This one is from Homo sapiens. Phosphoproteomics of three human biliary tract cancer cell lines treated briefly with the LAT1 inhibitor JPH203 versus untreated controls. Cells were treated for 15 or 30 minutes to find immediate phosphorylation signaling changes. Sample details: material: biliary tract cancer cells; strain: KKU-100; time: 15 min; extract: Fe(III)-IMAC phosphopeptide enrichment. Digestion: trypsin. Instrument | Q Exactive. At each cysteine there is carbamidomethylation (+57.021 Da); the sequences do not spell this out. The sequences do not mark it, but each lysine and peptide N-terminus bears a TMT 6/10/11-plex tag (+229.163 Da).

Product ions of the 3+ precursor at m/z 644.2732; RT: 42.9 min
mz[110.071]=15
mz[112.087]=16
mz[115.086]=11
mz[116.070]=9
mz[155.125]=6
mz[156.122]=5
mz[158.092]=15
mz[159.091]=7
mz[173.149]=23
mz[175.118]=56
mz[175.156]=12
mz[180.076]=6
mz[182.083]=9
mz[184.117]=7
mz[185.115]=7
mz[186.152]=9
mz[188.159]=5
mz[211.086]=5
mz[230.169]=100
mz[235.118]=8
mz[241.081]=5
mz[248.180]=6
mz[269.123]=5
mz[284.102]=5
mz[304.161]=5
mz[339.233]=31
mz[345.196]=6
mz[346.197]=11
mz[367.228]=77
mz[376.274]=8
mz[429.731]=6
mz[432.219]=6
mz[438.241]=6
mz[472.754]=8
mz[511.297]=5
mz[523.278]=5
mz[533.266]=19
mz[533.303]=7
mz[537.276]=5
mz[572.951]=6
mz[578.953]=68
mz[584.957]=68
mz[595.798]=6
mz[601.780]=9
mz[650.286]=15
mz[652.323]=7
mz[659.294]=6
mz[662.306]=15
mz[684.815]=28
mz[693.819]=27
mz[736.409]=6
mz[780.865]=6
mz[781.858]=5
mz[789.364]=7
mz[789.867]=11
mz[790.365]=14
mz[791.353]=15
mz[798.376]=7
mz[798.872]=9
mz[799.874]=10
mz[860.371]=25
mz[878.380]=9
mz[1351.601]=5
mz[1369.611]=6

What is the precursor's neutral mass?
The expression (m/z − 1.00728) × 3 evaluates to 1929.798 Da.

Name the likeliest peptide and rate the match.
HPS[Phospho]WRS[Phospho]EETQER - 99%

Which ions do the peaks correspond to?
175.118 y(1) | 304.161 y(2) | 432.219 y(3) | 533.266 y(4) | 662.306 y(5) | 791.353 y(6) | 367.228 b(1) | 184.117 b(1)(2+) | 158.092 y(1)-17 | 860.371 y(7)-98 | 601.780 y(9)-98(2+) | 533.303 b(3)-98 | 438.241 b(5)-98(2+) | 339.233 a(1) | 110.071 imm. H | 112.087 imm. R-17 | 159.091 imm. W | 230.169 cleaved tag